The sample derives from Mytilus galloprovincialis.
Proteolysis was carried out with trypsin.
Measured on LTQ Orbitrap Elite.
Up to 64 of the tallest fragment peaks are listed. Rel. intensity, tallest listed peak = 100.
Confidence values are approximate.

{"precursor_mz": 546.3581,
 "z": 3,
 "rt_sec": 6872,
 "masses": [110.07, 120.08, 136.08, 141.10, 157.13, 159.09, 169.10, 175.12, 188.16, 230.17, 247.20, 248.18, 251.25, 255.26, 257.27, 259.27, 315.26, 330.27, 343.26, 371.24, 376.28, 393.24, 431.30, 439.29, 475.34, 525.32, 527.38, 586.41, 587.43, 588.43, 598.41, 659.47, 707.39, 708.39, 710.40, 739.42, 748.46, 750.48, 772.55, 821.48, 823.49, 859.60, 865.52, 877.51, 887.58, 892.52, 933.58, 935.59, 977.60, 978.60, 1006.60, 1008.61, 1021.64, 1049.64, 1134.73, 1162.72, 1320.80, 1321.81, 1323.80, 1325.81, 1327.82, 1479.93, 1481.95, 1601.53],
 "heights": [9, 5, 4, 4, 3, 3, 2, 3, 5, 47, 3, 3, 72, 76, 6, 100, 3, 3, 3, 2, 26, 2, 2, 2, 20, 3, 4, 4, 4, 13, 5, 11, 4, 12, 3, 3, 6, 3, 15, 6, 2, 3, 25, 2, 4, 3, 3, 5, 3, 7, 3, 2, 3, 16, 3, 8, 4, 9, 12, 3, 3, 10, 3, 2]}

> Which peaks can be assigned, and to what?
y1 +K[+229.1629] at 376.28, y2 +V at 475.34, y3 +L at 588.43, y4 +A at 659.47, y5 +L at 772.55, y6 +D at 887.58, b1 +[+229.1629]-K[+229.1629] at 587.43, b3 +YD at 865.52, b4 +L at 978.60, b5 +A at 1049.64, b5²⁺ at 525.32, b6 +L at 1162.72, a5 at 1021.64, a6 at 1134.73, immonium Y at 136.08, intact tag at 230.17

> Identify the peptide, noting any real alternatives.
[+229.1629]-K[+229.1629]YDLALVK[+229.1629]
ID confidence: firm, 99%